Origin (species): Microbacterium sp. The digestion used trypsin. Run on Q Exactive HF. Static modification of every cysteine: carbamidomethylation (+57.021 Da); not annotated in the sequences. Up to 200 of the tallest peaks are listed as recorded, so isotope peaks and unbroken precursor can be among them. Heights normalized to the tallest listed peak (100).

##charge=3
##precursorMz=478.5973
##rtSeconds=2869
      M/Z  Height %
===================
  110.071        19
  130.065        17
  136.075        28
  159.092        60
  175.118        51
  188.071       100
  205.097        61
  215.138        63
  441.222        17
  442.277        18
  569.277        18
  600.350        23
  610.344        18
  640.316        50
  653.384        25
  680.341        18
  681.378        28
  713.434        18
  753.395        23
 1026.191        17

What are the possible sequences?
RPAVWAIAQEHR - firm, 99%

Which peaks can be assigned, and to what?
* 110.071 = immonium H
* 159.092 = immonium W
* 175.118 = y1
* 441.222 = y3
* 569.277 = y4
* 610.344 = b5
* 640.316 = y5
* 653.384 = a6
* 681.378 = b6
* 753.395 = y6